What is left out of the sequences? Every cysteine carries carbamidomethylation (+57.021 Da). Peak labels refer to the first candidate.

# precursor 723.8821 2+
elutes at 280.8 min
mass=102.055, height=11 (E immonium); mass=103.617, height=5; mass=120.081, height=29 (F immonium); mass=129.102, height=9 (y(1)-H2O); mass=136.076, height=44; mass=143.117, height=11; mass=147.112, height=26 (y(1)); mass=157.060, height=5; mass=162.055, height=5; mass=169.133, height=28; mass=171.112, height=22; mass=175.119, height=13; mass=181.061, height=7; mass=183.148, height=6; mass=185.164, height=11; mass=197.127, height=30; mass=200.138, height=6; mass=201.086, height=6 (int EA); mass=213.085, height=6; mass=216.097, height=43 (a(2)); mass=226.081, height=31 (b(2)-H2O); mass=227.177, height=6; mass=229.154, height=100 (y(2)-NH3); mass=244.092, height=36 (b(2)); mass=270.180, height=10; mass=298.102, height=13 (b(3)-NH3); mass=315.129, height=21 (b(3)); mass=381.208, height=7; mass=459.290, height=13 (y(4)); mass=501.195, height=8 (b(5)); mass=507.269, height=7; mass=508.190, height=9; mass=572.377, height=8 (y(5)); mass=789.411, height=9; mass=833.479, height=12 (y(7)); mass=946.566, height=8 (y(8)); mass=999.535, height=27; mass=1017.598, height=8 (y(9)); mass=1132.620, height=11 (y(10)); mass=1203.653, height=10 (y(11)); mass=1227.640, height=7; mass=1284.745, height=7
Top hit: NEADALNFLNVVK
Match confidence: 99%
Mods: none
Chemical formula: C64H103N17O21
Theoretical neutral mass: 1445.7514 Da
Bond coverage: 8 of 12
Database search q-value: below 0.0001
Protein match: E1 ubiquitin-activating enzyme (TRIADDRAFT_25768, B3RWM5)

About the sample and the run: The sample is from Trichoplax sp. H2. Enzyme used for proteolysis: trypsin. Which instrument and fragmentation? Q Exactive and HCD.